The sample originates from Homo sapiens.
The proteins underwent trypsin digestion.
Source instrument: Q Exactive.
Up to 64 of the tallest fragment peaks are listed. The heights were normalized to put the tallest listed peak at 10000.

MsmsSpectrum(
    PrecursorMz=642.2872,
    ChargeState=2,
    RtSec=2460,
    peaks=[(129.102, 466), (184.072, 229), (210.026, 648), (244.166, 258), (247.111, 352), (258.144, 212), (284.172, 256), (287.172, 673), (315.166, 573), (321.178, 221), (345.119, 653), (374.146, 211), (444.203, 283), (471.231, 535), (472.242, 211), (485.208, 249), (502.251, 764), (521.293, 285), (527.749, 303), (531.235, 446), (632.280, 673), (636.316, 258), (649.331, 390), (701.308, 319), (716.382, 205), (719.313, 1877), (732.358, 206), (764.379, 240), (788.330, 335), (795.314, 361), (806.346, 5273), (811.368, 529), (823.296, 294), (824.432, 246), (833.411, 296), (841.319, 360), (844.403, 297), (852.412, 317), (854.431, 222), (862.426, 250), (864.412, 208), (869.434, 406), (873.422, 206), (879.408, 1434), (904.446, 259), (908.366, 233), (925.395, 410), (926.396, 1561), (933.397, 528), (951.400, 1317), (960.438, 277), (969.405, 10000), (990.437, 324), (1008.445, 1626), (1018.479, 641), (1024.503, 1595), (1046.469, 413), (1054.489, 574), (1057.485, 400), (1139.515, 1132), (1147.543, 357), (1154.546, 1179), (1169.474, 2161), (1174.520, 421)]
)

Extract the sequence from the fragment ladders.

From precursor m/z 642.2872 and charge 2+, the neutral mass comes to 1282.560 Da.

Start at 19.018 (water plus a proton) and follow the y series from the C-terminus:
y2 284.172: +265.154 = a gap that may be H + K (this step gives no order)
y3 444.203: +160.031 = C(+57.02)
y4 531.235: +87.032 = S
y5 632.280: +101.045 = T
y6 719.313: +87.033 = S
y7 806.346: +87.033 = S
y8 969.405: +163.059 = Y
y10 1139.515: +170.110 = a gap that may be A + V, or G + L/I (this step gives no order)
What is left from the last y ion to MH+: 144.05 = a gap that may be G + S (this step gives no order)

So far the sequence reads [gap 144.05][gap 170.110]YSSTSC[Carbamidomethyl][gap 265.154], with masses in place of the unread parts.

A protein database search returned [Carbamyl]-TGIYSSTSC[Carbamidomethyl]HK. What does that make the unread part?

144.05: [Carbamyl]-T, 144.053 by calculation
170.110: GI, 170.106 by calculation
265.154: HK, 265.154 by calculation
Whole peptide: calculated 1282.561 Da, measured 1282.560.

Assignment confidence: probable
Matched peaks:
y2 284.172
y3 444.203
y4 531.235
y5 632.280
y6 719.313
y7 806.346
y8 969.405
y8 2+ 485.208
y10 1139.515
b3 315.166
y1-H2O 129.102
y6-H2O 701.308
y7-H2O 788.330
y8-H2O 951.400
b2-H2O 184.072
a3 287.172